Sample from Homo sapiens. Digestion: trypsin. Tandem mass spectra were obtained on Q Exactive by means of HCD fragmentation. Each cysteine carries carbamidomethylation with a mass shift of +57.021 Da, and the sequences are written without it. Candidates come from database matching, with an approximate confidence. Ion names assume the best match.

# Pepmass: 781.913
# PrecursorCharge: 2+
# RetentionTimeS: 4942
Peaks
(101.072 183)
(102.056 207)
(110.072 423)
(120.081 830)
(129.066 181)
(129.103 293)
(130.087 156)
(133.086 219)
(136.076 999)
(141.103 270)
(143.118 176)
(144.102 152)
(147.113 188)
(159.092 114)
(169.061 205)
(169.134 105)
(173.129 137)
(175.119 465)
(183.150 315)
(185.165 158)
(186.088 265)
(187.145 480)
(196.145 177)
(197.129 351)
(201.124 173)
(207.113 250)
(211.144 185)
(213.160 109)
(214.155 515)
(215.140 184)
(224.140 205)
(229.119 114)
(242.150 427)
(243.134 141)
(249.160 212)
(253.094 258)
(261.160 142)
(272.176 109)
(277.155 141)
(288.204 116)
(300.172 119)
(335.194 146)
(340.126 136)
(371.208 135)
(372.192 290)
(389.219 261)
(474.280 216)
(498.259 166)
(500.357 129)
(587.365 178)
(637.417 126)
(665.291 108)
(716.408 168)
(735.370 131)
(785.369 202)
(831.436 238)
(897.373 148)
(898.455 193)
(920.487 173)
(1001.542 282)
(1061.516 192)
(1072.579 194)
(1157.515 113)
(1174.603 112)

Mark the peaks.
y1 +K at 147.113; y3 +ST at 335.194; y4 +Y at 498.259; y7 +SAE at 785.369; y8 +L at 898.455; y9 +Y at 1061.516; y10 +L at 1174.603; b2 +QL at 242.150; b3 +F at 389.219; y1-H2O at 129.103; y1-NH3 at 130.087; b2-H2O at 224.140; b3-H2O at 371.208; b3-NH3 at 372.192; a1 at 101.072; a2 at 214.155; Imm-E at 102.056; Imm-F at 120.081; Imm-Y at 136.076

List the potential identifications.
1. QLFLYLSAEYSTK [almost certain, 99%]